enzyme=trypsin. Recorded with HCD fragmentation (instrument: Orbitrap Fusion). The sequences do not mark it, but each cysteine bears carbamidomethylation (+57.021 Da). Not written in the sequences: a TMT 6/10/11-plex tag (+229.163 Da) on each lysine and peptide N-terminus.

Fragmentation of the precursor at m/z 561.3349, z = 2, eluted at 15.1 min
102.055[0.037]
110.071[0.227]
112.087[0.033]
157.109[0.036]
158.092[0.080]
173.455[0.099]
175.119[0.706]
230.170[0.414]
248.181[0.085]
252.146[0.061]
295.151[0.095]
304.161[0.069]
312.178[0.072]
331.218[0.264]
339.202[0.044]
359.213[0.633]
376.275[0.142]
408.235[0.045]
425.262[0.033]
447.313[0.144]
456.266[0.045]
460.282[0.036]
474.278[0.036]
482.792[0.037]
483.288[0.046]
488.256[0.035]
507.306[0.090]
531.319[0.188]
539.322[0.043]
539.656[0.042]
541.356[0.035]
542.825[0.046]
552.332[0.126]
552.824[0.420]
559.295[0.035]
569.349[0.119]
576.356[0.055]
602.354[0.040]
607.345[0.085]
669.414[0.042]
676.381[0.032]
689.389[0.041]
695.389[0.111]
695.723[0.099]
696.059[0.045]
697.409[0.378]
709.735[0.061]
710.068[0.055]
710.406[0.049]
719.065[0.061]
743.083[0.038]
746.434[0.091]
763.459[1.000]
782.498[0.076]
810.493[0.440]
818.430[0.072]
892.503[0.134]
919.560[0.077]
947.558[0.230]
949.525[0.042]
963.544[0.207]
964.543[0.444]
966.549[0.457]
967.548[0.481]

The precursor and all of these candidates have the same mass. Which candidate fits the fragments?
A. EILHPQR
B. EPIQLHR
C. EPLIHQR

Option B. b and y ions matched in the spectrum: 5 for A, 11 for B and 7 for C.

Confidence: 0.99
Explained peaks:
Imm-E: 102.055
Imm-H: 110.071
Imm-R-NH3: 112.087
y1-H2O: 157.109
y1-NH3: 158.092
y1: 175.119
whole tag: 230.170
y2-NH3: 295.151
y2: 312.178
a1: 331.218
int(PIQ): 339.202
b1: 359.213
y3-NH3: 408.235
y3: 425.262
b2: 456.266
b6++: 474.278
a3: 541.356
p-H2O++: 552.332
p-NH3++: 552.824
b3: 569.349
a4: 669.414
b4: 697.409
y6-NH3: 746.434
y6: 763.459
a5: 782.498
b5: 810.493
a6: 919.560
b6: 947.558